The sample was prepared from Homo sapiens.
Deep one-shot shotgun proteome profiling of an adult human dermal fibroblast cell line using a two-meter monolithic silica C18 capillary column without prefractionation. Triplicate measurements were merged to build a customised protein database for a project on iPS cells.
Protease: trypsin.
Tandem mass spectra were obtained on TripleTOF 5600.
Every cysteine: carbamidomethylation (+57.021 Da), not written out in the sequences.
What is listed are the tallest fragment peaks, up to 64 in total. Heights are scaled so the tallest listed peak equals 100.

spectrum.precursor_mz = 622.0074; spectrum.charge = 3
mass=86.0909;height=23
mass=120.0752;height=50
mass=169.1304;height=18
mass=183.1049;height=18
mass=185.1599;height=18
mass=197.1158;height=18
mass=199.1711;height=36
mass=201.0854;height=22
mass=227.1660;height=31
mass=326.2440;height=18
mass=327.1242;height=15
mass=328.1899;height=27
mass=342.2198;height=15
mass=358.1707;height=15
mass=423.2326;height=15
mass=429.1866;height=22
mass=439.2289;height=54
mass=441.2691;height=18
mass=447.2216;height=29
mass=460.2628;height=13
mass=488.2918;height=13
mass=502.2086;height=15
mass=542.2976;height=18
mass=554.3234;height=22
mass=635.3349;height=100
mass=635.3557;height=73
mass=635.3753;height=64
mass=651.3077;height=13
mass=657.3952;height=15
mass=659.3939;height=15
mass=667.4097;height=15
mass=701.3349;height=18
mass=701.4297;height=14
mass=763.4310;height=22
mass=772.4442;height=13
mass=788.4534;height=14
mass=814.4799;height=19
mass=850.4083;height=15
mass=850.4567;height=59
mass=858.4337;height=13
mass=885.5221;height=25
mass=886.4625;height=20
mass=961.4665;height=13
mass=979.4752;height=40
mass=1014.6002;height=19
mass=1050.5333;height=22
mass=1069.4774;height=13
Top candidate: LLVLDLFAESQPVYTR
Reliability: 0.90
Modifications: none | Elemental formula: C87H138N20O25 | Calculated monoisotopic mass: 1863.0142 Da | Error: -7.4 ppm | Bonds covered: 6 of 15 | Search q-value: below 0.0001 | Source protein: Alpha-N-acetylglucosaminidase (NAGLU, P54802) | Measured neutral mass: 1863.000 Da | Order not shown by the fragments: L1-V3, L4-F7, S10-Q11, P12-V13, Y14-R16
Peak assignments:
mass=86.0909;height=23 unknown
mass=120.0752;height=50 unknown
mass=169.1304;height=18 unknown
mass=183.1049;height=18 unknown
mass=185.1599;height=18 unknown
mass=197.1158;height=18 unknown
mass=199.1711;height=36 unknown
mass=201.0854;height=22 unknown
mass=227.1660;height=31 unknown
mass=326.2440;height=18 b3
mass=327.1242;height=15 unknown
mass=328.1899;height=27 VLD internal
mass=342.2198;height=15 unknown
mass=358.1707;height=15 unknown
mass=423.2326;height=15 unknown
mass=429.1866;height=22 unknown
mass=439.2289;height=54 y3
mass=441.2691;height=18 unknown
mass=447.2216;height=29 unknown
mass=460.2628;height=13 unknown
mass=488.2918;height=13 unknown
mass=502.2086;height=15 unknown
mass=542.2976;height=18 unknown
mass=554.3234;height=22 unknown
mass=635.3349;height=100 unknown
mass=635.3557;height=73 y5
mass=635.3753;height=64 unknown
mass=651.3077;height=13 unknown
mass=657.3952;height=15 unknown
mass=659.3939;height=15 unknown
mass=667.4097;height=15 unknown
mass=701.3349;height=18 unknown
mass=701.4297;height=14 unknown
mass=763.4310;height=22 unknown
mass=772.4442;height=13 unknown
mass=788.4534;height=14 unknown
mass=814.4799;height=19 unknown
mass=850.4083;height=15 unknown
mass=850.4567;height=59 y7
mass=858.4337;height=13 unknown
mass=885.5221;height=25 unknown
mass=886.4625;height=20 unknown
mass=961.4665;height=13 y8-H2O
mass=979.4752;height=40 y8
mass=1014.6002;height=19 b9
mass=1050.5333;height=22 y9
mass=1069.4774;height=13 unknown